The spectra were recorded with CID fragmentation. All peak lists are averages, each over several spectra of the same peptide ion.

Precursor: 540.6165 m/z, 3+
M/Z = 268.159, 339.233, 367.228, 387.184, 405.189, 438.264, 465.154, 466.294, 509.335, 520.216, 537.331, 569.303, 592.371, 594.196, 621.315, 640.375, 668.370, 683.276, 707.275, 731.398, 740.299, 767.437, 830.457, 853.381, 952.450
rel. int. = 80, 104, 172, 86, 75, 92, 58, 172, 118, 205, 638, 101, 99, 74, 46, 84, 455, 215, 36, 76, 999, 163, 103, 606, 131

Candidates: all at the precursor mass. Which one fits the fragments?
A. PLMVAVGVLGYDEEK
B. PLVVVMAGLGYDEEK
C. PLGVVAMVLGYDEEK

Final answer: C, PLGVVAMVLGYDEEK.

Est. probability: 99%
Peak assignments: 268.16 b3 | 339.23 a4 | 367.23 b4 | 387.18 y3-H2O | 405.19 y3 | 465.15 int. GYDE | 466.29 b5 | 509.34 a6 | 520.22 y4 | 537.33 b6 | 640.38 a7 | 668.37 b7 | 683.28 y5 | 740.30 y6 | 767.44 b8 | 853.38 y7 | 952.45 y8